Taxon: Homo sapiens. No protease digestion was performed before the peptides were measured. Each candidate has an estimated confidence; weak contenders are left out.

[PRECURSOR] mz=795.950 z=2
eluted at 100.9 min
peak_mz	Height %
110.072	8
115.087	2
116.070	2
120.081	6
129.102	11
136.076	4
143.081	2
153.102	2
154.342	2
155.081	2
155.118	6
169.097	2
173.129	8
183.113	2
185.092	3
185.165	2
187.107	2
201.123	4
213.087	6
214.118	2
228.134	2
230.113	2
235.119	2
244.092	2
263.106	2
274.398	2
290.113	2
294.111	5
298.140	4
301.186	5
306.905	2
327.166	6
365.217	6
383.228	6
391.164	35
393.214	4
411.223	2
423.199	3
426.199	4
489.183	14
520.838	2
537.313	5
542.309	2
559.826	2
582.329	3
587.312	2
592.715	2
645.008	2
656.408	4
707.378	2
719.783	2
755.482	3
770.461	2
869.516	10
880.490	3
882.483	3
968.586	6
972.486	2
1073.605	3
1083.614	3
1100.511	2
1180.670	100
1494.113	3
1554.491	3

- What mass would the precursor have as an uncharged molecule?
  1589.885 Da, calculated as (m/z − 1.00728) × 2.

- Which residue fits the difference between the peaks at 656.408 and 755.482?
  The gap equals 99.074 and corresponds to valine (V), which has a residue mass of 99.068.

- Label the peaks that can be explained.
  y3 (301.186), y6 (656.408), y7 (755.482), y8 (869.516), y9 (968.586), y10 (1083.614), y10^2+ (542.309), y11 (1180.670), b3 (298.140), b4 (411.223), y1-18 (129.102), y11-17^2+ (582.329), b4-18 (393.214), a2 (183.113), a4 (383.228), GP internal (155.081), VS-18 internal (169.097), SI-28 internal (173.129), PD-28 internal (185.092), VS internal (187.107), SI internal (201.123), PD internal (213.087), VN internal (214.118), NL internal (228.134), PDVN internal (426.199)

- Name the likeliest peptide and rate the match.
  [Gln->pyro-Glu]-QVSIPDVNVNLKGPK (secure, 99%)

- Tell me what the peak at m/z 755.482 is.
  m/z 755.482 is identified as y7, representing the last 7 residues (VNLKGPK), charge 1+.

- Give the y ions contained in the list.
  y3, y6, y7, y8, y9, y10 and y11.

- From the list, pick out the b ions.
  b3 and b4.

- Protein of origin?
  Neuroblast differentiation-associated protein AHNAK (AHNAK, Q09666), residues 5193 to 5207.